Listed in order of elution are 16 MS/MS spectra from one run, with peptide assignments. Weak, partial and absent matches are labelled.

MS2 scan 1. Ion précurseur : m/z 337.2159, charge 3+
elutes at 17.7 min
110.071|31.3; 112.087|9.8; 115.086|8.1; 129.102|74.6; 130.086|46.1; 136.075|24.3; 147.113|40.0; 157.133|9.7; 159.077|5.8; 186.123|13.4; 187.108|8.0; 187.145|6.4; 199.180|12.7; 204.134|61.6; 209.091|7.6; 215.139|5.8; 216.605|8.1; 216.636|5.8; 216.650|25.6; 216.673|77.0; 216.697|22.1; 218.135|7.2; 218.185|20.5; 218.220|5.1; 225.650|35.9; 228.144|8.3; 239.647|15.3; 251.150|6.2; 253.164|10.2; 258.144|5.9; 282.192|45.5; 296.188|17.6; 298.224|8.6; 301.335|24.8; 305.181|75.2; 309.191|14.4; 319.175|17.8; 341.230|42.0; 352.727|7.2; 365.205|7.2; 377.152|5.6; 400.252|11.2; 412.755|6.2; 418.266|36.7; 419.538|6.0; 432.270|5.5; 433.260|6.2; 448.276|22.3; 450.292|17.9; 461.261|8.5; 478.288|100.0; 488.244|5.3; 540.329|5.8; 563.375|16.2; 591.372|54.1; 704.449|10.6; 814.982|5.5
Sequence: LARHILTGK with an M+1 precursor (prob. 99%)
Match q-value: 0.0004; Source protein: Serine/threonine-protein kinase MARK2 (Mark2, Q05512); Protein's organism: Mus musculus; Stretches of unproven order: none
Assigned peaks:
H immonium	110.07
R-17 immonium	112.09
y1-18	129.10
y1-17	130.09
y1	147.11
a2	157.13
int(TG)	159.08
y2-18	186.12
y2-17	187.11
int(LT-28)	187.15
y2	204.13
int(LT)	215.14
int(AR)	228.14
b4^2	239.65
int(HI)	251.15
b5^2	296.19
y3	305.18
b3	341.23
b6^2	352.73
int(ARH)	365.21
y4-18	400.25
y7^2	412.76
y4	418.27
y8^2	448.28
a4	450.29
b4-17	461.26
b4	478.29
a5	563.38
b5	591.37
b6	704.45

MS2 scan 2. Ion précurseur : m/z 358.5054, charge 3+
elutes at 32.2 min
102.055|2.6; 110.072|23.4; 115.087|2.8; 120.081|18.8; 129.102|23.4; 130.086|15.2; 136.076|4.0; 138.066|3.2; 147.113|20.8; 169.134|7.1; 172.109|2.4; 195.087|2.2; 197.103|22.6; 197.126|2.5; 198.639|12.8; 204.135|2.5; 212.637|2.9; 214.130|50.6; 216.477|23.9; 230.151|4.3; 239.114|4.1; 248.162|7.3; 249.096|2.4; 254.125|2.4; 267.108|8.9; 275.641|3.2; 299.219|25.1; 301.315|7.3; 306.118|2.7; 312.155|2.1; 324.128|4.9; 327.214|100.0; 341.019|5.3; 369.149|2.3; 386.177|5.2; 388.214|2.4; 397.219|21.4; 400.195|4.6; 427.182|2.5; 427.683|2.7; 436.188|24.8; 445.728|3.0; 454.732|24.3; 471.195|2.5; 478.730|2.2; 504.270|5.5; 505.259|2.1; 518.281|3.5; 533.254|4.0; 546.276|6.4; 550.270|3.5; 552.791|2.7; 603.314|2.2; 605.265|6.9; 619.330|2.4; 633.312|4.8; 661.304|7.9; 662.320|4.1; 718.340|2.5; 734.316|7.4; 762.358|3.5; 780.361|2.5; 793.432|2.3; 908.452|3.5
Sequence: HEGFERDLA (prob. 60%)
Assigned peaks:
E immonium	102.06
H immonium	110.07
F immonium	120.08
a2	239.11
b2-18	249.10
b2	267.11
b3-18	306.12
b3	324.13
b7-18^2	427.18
b7-18^2 13C	427.68
b7^2	436.19
b4	471.20
y5	603.31

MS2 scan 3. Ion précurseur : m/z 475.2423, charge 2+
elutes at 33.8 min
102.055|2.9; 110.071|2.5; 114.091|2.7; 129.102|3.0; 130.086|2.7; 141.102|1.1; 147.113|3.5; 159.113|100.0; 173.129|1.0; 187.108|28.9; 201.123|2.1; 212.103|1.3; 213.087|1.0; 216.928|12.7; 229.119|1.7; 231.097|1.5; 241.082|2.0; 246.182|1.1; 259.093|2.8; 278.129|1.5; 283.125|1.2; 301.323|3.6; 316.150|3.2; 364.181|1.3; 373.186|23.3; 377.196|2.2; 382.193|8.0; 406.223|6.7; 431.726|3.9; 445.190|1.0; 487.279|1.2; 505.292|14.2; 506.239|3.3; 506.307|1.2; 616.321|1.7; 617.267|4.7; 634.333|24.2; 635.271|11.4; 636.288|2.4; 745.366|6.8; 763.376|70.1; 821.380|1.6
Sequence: SVEEVCRK (prob. 99%)
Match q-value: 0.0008; Source protein: Sodium/potassium-transporting ATPase subunit alpha-3 (Atp1a3, Q6PIC6); Protein's organism: Mus musculus; Stretches of unproven order: C6-R7
Assigned peaks:
E immonium	102.06
y1-18	129.10
y1-17	130.09
y1	147.11
a2	159.11
b2	187.11
int(VE-28)	201.12
int(VE)	229.12
int(EE-28)	231.10
int(EE-18)	241.08
int(EE)	259.09
b3	316.15
y6-18^2	373.19
y6^2	382.19
y3	406.22
y7^2	431.73
b4	445.19
y4-18	487.28
y4	505.29
y5-18	616.32
y5	634.33
y6-18	745.37
y6	763.38

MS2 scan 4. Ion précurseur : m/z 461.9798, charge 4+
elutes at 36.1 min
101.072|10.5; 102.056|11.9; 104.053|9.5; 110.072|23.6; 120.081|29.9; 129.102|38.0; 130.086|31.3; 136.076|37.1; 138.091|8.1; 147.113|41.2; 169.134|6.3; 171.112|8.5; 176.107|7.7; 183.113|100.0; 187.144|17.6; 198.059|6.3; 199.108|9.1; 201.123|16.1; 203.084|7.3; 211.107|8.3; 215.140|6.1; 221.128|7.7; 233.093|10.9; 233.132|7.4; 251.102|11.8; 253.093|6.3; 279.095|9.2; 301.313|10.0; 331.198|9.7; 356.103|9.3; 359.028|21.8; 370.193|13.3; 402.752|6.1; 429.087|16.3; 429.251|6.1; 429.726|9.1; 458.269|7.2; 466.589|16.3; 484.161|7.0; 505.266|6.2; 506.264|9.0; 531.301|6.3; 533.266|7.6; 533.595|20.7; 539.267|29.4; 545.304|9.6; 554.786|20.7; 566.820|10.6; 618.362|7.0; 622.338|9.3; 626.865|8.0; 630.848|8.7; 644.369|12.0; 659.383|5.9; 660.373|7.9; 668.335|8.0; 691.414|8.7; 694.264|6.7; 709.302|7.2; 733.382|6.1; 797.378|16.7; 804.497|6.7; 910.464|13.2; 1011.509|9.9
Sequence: EVCDHQAEQLSRTSLK with an M+1 precursor (prob. 99%)
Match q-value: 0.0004; Source protein: Cytospin-B (Specc1, Q5SXY1); Protein's organism: Mus musculus; Stretches of unproven order: E1-V2, C3-D4, E8-Q9, S11-L15
Assigned peaks:
Q immonium	101.07
a1	102.06
H immonium	110.07
y1-18	129.10
y1-17	130.09
y1	147.11
a2	201.12
b2-18	211.11
int(CDH)	356.10
y7^2	402.75
y8-17^2	458.27
y12^3	466.59
int(CDHQ)	484.16
y9^2	531.30
y14^3	539.27
y10^2	566.82
y11-17^2	622.34
y11^2	630.85
y6	691.41
b6-18	694.26
y7	804.50

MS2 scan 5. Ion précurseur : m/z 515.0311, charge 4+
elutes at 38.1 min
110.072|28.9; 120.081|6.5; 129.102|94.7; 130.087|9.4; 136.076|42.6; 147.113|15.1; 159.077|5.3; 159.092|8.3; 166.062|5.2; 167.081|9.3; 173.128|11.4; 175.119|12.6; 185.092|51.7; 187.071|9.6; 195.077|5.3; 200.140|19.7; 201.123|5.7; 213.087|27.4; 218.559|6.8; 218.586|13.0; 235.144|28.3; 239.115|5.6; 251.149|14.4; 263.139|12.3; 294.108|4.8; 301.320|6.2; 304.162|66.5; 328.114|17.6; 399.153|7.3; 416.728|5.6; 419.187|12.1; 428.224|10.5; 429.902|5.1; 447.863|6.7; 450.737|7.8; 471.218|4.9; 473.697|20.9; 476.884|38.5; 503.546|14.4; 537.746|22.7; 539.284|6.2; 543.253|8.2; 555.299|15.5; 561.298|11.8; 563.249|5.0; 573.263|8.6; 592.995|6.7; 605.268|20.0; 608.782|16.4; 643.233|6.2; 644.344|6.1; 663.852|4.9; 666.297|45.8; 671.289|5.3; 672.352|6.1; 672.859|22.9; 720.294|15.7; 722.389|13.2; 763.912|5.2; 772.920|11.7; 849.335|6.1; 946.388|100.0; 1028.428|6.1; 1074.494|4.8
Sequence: YVIHTVGPIARGHIN[Deamidated]GSHK (prob. 98%)
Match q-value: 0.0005; Source protein: ADP-ribose glycohydrolase MACROD2 (Macrod2, Q3UYG8); Protein's organism: Mus musculus; Stretches of unproven order: Y1-V2, P8-I9, A10-I14, G16-H18
Assigned peaks:
H immonium	110.07
y1-18	129.10
y1-17	130.09
Y immonium	136.08
y1	147.11
a2	235.14
b2	263.14
y4	428.22
y12^3	429.90
y10^2	539.28
y5	543.25
y16^3	561.30
y12^2	644.34
y13-18^2	663.85
y13^2	672.86
y14^2	722.39
y15-18^2	763.91
y15^2	772.92

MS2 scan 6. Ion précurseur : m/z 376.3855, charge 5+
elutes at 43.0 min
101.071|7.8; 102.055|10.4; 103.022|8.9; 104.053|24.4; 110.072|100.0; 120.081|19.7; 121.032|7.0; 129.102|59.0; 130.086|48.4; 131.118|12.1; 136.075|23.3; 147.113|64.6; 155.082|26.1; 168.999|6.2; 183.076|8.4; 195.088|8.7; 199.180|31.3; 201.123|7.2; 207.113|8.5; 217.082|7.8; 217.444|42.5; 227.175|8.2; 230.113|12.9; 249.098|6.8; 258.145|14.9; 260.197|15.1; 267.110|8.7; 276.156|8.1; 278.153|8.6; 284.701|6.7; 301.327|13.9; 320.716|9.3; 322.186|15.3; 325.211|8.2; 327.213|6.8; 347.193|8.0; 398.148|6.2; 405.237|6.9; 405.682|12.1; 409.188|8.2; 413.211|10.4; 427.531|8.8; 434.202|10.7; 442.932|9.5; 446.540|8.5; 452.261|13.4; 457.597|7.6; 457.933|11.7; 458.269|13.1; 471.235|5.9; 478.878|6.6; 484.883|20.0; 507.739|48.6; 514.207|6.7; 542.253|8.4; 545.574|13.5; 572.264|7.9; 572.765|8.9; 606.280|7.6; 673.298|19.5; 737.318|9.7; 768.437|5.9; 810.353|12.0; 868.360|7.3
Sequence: ILQAN[Deamidated]GHSFVHMEHEK (prob. 85%)
Source protein: Leucine-rich repeat-containing protein 7 (Lrrc7, Q80TE7); Protein's organism: Mus musculus; Stretches of unproven order: Q3-A4, S8-V10
Assigned peaks:
Q immonium	101.07
E immonium	102.06
M immonium	104.05
H immonium	110.07
F immonium	120.08
y1-18	129.10
y1-17	130.09
y1	147.11
int(GH)	195.09
a2	199.18
y3^2	207.11
b2	227.18
int(EH-18)	249.10
y2-18	258.15
int(EH)	267.11
y2	276.16
int(HME)	398.15
y6^2	405.68
y3	413.21
y10^3	427.53
y11^3	446.54
int(HSFV)	471.24
y12^3	484.88
y4	542.25
y9^2	572.26
y9^2 13C	572.77
y5	673.30
y6	810.35

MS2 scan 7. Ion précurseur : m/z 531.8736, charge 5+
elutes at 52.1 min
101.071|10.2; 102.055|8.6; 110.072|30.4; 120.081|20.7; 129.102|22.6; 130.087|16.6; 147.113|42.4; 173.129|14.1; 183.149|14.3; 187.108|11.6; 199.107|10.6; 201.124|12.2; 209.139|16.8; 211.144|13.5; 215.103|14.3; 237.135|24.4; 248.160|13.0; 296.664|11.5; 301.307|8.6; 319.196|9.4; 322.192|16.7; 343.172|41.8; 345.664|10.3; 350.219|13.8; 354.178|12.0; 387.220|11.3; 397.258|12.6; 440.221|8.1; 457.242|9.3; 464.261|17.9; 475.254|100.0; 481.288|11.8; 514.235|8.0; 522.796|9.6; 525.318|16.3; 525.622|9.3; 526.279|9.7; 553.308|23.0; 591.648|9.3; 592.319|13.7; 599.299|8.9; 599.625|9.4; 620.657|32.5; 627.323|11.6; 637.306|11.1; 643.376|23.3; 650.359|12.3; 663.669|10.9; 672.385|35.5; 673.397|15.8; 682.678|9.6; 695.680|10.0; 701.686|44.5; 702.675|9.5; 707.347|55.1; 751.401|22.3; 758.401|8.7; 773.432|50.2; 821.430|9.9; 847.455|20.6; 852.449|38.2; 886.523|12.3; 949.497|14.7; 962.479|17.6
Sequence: INHEGEVNRARYMPQNPCIIATK with an M+1 precursor (prob. 50%) or TVSVPVEGRPHGEHEYHLGRSRR (prob. 10%)
Another sequence also explains some of the peaks.
Assigned peaks, assuming the first:
Q immonium	101.07
E immonium	102.06
H immonium	110.07
y1-18	129.10
y1-17	130.09
y1	147.11
y2	248.16
y3	319.20
b15^3	599.30
b16^3	637.31

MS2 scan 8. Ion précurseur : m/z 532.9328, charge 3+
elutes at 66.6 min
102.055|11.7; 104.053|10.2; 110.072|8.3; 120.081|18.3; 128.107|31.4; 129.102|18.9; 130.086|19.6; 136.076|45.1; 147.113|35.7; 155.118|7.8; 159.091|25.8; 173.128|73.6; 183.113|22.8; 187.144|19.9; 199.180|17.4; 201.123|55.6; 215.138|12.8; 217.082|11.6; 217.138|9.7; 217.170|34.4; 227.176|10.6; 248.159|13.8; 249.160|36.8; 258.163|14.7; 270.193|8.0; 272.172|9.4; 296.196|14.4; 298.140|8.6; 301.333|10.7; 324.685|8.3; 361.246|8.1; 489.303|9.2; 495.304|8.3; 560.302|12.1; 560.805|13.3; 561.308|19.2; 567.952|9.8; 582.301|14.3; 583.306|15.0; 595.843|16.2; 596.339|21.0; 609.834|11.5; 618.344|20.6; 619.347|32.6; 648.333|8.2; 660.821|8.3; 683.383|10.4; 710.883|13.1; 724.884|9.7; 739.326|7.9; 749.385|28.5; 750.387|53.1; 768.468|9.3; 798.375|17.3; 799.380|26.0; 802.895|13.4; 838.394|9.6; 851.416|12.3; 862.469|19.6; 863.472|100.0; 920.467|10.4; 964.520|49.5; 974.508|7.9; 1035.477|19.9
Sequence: YIWVDGTGEGLRCK (prob. 55%)
Assigned peaks:
E immonium	102.06
y1-18	129.10
y1-17	130.09
Y immonium	136.08
y1	147.11
W immonium	159.09
a2	249.16
y12^2	660.82
y9	920.47
y10	1035.48

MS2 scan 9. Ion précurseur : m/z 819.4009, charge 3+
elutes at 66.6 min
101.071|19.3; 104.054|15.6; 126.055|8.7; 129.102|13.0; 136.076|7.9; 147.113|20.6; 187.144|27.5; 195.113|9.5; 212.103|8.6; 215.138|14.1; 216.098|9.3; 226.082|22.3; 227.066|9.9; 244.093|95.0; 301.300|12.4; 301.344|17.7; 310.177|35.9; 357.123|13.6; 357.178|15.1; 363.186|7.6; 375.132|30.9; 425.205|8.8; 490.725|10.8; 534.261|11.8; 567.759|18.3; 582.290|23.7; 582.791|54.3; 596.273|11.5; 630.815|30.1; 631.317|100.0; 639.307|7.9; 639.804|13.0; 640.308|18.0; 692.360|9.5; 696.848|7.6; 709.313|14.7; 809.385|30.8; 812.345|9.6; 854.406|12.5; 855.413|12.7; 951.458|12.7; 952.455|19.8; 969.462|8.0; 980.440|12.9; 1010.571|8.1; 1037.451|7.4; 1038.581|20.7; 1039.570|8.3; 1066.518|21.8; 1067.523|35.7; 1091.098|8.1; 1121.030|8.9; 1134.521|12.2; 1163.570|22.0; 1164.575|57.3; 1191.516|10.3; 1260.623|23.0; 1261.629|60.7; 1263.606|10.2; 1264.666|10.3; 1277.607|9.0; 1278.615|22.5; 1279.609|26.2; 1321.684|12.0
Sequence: TLAQVRSPNAPEGPGPAGMAATCMK with an M+1 precursor (prob. 90%)
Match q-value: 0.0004; Stretches of unproven order: T1-L2, A3-A10, P11-E12, P16-A17, G18-M24
Assigned peaks:
Q immonium	101.07
M immonium	104.05
y1-18	129.10
y1	147.11
a2	187.14
b2	215.14
y10^2	490.73
y12^2	567.76
y13^2	596.27
y15^2	709.31
y8	812.35
y10	980.44
a10	1010.57
y11	1037.45
b10	1038.58
y23^2	1121.03
y12	1134.52
y13	1191.52
b12	1264.67
b13	1321.68

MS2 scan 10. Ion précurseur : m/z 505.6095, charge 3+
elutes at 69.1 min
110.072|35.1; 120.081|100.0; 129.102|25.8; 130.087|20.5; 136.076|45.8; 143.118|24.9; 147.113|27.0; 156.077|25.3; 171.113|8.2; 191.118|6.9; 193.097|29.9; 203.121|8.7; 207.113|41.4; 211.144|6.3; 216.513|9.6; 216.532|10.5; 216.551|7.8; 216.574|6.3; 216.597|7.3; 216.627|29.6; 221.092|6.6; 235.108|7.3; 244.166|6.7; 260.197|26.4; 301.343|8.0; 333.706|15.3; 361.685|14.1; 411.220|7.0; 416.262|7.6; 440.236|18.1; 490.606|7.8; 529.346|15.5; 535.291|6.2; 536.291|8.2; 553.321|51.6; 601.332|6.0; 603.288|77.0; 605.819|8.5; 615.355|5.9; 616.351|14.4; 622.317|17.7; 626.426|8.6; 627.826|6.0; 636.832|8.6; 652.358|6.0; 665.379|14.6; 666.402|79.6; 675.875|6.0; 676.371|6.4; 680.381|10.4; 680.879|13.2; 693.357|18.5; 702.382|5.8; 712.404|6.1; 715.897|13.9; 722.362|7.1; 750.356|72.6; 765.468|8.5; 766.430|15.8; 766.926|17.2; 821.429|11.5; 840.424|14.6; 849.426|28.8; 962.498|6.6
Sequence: SFRPDFVLIRQH (prob. 90%)
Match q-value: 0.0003; Source protein: Synapsin-2 (Syn2, Q64332); Protein's organism: Mus musculus; Stretches of unproven order: S1-F2, R3-D5
Assigned peaks:
H immonium	110.07
F immonium	120.08
y1	156.08
a2	207.11
b2	235.11
y5^2	333.71
y3	440.24
y4-17	536.29
y4	553.32
b5	603.29
b10^2	616.35
y5	666.40
b11^2	680.38
b11^2 13C	680.88
a6	722.36
b6	750.36
y6	765.47
a7	821.43
b7	849.43

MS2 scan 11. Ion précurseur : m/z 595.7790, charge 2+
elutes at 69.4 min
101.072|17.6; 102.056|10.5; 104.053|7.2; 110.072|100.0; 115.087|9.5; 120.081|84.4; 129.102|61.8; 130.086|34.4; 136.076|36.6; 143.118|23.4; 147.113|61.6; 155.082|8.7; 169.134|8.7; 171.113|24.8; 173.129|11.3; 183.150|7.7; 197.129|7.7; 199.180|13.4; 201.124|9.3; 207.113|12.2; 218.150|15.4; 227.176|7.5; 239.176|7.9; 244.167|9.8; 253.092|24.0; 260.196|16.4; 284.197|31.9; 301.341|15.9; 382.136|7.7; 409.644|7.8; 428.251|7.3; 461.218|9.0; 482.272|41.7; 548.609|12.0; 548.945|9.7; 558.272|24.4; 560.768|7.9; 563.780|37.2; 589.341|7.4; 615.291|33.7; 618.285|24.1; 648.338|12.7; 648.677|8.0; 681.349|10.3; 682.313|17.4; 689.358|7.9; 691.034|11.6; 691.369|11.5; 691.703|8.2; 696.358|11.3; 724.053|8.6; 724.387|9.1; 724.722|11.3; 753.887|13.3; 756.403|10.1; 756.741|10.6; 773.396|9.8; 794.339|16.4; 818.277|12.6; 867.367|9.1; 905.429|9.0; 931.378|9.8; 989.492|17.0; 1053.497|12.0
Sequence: HDEAW[Dioxidation]M[Oxidation]ILK (prob. 85%)
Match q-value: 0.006; Stretches of unproven order: A4-M6
Assigned peaks:
E immonium	102.06
M immonium	104.05
H immonium	110.07
y1-18	129.10
y1-17	130.09
y1	147.11
b2	253.09
y2	260.20
b3	382.14
b6^2	409.64
y7-17^2	461.22
parent-64^2	563.78
b6	818.28
b7-64	867.37
y8-64	989.49
y8	1053.50

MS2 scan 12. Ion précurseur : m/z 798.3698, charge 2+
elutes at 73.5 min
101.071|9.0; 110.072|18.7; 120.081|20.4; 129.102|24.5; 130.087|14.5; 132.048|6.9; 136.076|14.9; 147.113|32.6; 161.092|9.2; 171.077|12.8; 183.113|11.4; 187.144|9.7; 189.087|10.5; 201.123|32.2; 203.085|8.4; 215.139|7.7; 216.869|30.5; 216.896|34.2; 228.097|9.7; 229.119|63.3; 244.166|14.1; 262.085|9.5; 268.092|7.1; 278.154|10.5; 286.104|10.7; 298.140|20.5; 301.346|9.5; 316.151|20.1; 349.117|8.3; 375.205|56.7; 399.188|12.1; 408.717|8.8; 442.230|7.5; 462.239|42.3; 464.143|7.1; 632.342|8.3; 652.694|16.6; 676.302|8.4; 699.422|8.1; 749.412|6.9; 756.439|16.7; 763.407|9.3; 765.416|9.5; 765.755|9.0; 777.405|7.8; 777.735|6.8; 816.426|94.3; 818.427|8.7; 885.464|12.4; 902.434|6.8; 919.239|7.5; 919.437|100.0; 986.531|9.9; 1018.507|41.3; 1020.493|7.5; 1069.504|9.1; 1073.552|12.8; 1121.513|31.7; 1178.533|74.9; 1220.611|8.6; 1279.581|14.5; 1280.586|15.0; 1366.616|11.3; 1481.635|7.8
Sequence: LDSTGCVCPSGLSPMK with an M+1 precursor (prob. 99%)
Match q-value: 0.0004; Source protein: Astrotactin-1 (Astn1, Q61137); Protein's organism: Mus musculus; Stretches of unproven order: P9-S10, G11-L12
Assigned peaks:
y1-18	129.10
y1-17	130.09
y1	147.11
int(ST-28)	161.09
int(ST-18)	171.08
int(ST)	189.09
a2	201.12
int(CV)	203.09
b2	229.12
int(TGC)	262.09
y2	278.15
b3-18	298.14
b3	316.15
int(STGC)	349.12
y3	375.21
b4-18	399.19
y8^2	408.72
int(PSGLS)	442.23
y4	462.24
y6	632.34
b7	676.30
y8	816.43
y9	919.44
y10	1018.51
y11	1121.51
y12	1178.53
y13	1279.58
y13 13C	1280.59
y14	1366.62
y15	1481.64

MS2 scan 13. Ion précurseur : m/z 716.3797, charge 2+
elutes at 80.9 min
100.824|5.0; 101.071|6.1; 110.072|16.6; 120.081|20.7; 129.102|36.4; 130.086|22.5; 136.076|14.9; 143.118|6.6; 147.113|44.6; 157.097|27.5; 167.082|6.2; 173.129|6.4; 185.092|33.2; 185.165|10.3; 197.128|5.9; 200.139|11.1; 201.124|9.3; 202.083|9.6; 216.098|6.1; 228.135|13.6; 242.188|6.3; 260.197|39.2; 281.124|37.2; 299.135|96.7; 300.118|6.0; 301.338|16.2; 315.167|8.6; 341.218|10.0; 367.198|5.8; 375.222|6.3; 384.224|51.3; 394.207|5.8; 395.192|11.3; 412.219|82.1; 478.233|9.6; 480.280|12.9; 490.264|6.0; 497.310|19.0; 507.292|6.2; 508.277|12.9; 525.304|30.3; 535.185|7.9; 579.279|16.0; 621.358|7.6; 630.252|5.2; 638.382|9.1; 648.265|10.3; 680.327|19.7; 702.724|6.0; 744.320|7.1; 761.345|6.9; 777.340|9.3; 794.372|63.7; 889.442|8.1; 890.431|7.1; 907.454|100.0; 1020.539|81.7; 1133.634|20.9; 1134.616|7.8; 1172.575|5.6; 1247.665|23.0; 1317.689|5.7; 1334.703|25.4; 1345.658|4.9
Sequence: PSNLLINTTCDLK (prob. 65%) or PSNLLLNTTCDLK (prob. 35%)
The I/L forms fit the peaks equally well.
Assigned peaks, assuming the first:
y1-18	129.10
y1-17	130.09
y1	147.11
a2	157.10
b2-18	167.08
b2	185.09
int(NL-28)	200.14
int(SN)	202.08
int(NT)	216.10
int(NL)	228.14
y2-18	242.19
y2	260.20
b3-18	281.12
b3	299.14
int(SNL)	315.17
int(NLL)	341.22
y3	375.22
a4	384.22
b4-18	394.21
b4-17	395.19
b4	412.22
y4	478.23
a5	497.31
b5-18	507.29
b5-17	508.28
b5	525.30
y5	579.28
b6-17	621.36
b6	638.38
y6	680.33
y7-17	777.34
y7	794.37
y8-18	889.44
y8-17	890.43
y8	907.45
y9	1020.54
y10	1133.63
y11	1247.67
y12	1334.70

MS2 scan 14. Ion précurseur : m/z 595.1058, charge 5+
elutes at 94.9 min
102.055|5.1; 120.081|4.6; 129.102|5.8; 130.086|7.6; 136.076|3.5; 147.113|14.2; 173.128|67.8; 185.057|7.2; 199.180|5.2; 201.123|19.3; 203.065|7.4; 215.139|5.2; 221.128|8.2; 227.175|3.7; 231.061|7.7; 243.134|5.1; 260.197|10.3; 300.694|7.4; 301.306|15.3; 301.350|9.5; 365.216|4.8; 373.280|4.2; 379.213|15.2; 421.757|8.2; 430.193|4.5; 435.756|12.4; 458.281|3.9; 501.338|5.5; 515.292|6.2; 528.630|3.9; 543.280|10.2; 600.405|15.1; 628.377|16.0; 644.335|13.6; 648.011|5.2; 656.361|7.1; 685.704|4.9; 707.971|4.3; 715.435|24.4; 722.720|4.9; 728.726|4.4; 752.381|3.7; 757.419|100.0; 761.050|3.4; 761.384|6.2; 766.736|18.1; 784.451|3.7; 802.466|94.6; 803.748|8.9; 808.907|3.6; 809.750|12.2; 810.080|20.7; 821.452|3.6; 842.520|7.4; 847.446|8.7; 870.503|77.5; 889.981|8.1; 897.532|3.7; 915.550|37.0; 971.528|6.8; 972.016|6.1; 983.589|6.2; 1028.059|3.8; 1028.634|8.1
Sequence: SIDDLEDQLYHQLEQNRRLTNELK with an M+1 precursor (prob. 90%)
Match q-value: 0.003; Source protein: Tropomyosin 1, alpha (Tpm1, E9Q452); Protein's organism: Mus musculus; Stretches of unproven order: S1-I2, D7-Q8, L13-E22
Assigned peaks:
E immonium	102.06
y1-18	129.10
y1-17	130.09
Y immonium	136.08
y1	147.11
a2	173.13
b2	201.12
y2	260.20
y15^3	648.01
y16^3	685.70
y12^2	757.42
y18^3	766.74
y19^3	809.75
y19^3 13C	810.08
y13^2	821.45
y20^3	847.45
y14^2	889.98
y16^2	1028.06

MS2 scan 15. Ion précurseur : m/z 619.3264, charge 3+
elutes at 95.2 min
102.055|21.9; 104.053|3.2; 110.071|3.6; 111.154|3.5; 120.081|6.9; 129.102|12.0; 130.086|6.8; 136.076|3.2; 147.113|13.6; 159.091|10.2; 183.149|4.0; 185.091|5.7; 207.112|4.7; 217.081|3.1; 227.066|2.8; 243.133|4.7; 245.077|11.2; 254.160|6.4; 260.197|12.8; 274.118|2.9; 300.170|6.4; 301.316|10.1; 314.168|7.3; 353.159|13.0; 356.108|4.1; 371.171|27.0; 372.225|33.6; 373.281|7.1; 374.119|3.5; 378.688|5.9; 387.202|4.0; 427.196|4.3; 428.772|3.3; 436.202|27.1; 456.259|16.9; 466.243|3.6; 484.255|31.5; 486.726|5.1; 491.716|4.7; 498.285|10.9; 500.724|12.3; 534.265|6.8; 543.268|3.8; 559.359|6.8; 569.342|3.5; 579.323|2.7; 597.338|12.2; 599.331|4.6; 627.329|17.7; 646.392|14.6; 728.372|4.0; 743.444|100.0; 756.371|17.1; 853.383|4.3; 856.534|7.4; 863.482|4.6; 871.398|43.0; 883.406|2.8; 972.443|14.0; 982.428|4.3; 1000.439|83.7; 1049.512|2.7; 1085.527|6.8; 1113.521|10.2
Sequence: PRLMEEDELPSWIIK (prob. 99%)
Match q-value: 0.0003; Stretches of unproven order: P1-R2, L3-M4
Assigned peaks:
E immonium	102.06
M immonium	104.05
y1-18	129.10
y1-17	130.09
y1	147.11
W immonium	159.09
int(PS)	185.09
int(ED-28)	217.08
int(ED-18)	227.07
int(EL)	243.13
int(ED)	245.08
b2	254.16
y2	260.20
int(SW)	274.12
int(WI)	300.17
b5^2	314.17
int(PSW-18)	353.16
int(EED-18)	356.11
int(PSW)	371.17
y6^2	372.23
y3	373.28
int(EED)	374.12
b6^2	378.69
int(SWI)	387.20
b7-18^2	427.20
y7^2	428.77
b7^2	436.20
int(LPSW)	484.26
b8-18^2	491.72
b4	498.29
b8^2	500.72
y4	559.36
int(PSWII)	597.34
a5	599.33
b5	627.33
y5	646.39
a6	728.37
y6	743.44
b6	756.37
b7-18	853.38
y7	856.53
b7	871.40
a8	972.44
b8-18	982.43
b8	1000.44
a9	1085.53
b9	1113.52

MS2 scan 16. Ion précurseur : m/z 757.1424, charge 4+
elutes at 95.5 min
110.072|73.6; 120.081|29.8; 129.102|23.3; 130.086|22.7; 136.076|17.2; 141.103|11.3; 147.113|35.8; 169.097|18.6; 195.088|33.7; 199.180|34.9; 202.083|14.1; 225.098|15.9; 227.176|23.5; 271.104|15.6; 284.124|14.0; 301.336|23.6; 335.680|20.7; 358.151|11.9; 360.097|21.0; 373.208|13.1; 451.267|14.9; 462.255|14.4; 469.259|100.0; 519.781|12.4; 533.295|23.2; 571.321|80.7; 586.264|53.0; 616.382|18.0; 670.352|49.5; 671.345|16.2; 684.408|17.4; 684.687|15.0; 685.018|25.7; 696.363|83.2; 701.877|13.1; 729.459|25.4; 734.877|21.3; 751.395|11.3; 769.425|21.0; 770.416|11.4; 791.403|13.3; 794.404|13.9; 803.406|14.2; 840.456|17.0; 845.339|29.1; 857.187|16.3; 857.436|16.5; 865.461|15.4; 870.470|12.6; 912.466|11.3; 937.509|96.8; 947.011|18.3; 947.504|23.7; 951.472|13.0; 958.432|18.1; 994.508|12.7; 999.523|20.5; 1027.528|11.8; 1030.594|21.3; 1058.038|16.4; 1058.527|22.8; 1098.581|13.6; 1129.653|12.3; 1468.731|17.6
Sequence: LLSHC[Dioxidation]LLVTLASHHPADFTPAVHASLDK (prob. 90%)
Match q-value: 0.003; Stretches of unproven order: S3-H4, L6-V8, T9-H13, P15-F18, S25-D27
Assigned peaks:
H immonium	110.07
F immonium	120.08
y1-18	129.10
y1-17	130.09
int(PA-28)	141.10
y1	147.11
int(PA)	169.10
a2	199.18
int(SH)	225.10
b2	227.18
int(PAD)	284.12
y6^2	335.68
int(SHC[Dioxidation])	360.10
int(TLAS)	373.21
b4	451.27
y4	462.26
y9^2	469.26
y10^2	519.78
y5	533.30
b5	586.26
y6	670.35
b13-18^2	701.88
y14^2	734.88
y7	769.43
b14-18^2	770.42
y15-18^2	794.40
y15^2	803.41
y8	840.46
y9	937.51
b18^2	994.51
y20^2	1058.04
y14	1468.73

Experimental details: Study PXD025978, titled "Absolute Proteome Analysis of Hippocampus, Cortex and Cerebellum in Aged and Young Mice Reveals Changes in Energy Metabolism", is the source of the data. The specimen is from Mus musculus. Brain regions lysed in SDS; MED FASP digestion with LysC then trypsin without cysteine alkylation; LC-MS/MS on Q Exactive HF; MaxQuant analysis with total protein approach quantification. Conditions of this sample: strain: C57BL/10J; extract: SDS lysate, MED FASP LysC and trypsin digest. The digest was prepared with trypsin. Acquired on Q Exactive HF with HCD.